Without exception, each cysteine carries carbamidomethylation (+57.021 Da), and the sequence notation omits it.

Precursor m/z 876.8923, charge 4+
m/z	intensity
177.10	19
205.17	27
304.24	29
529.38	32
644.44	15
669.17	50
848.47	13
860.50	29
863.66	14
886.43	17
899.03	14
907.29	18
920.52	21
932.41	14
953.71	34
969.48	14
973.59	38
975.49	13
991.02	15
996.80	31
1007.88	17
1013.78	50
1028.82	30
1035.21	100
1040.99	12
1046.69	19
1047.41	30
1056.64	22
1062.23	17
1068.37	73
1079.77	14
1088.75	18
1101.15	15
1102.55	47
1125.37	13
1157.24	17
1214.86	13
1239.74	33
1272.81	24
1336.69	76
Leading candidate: GFVVDETTIDDHM[Oxidation]SESGGFQPHEITDDGISPR
Probability: 99%
PTMs: oxidation on M13
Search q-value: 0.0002
Observed mass: 3503.540 Da
Ion assignments:
177.10	19	a2
205.17	27	b2
304.24	29	b3
529.38	32	y5
644.44	15	y6
669.17	50	y12^2
848.47	13	y23^3
860.50	29	y8
863.66	14	y16^2
886.43	17	y24^3
899.03	14	n/a
907.29	18	y17^2
920.52	21	n/a
932.41	14	n/a
953.71	34	y26^3
969.48	14	n/a
973.59	38	y9
975.49	13	n/a
991.02	15	n/a
996.80	31	y27^3
1007.88	17	n/a
1013.78	50	n/a
1028.82	30	n/a
1035.21	100	y28^3
1040.99	12	n/a
1046.69	19	n/a
1047.41	30	n/a
1056.64	22	n/a
1062.23	17	n/a
1068.37	73	n/a
1079.77	14	y20-H2O^2
1088.75	18	y20^2
1101.15	15	y30^3
1102.55	47	y10
1125.37	13	n/a
1157.24	17	y21^2
1214.86	13	y22^2
1239.74	33	y11
1272.81	24	n/a
1336.69	76	y12

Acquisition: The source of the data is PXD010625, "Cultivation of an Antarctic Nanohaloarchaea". Sample details: run type: fraction series; organism: Candidatus Nanohaloarchaeum antarcticus with Halorubrum lacusprofundi (enrichment co-culture); material: cells (whole cell protein extract); extract: SDS-PAGE gel slice, in-gel trypsin digest; fraction: gel slice 52-95 kDa. Enzymatic digestion was performed using trypsin. Acquisition instrument: Orbitrap Fusion Lumos. Fragment tolerance: 0.5 m/z.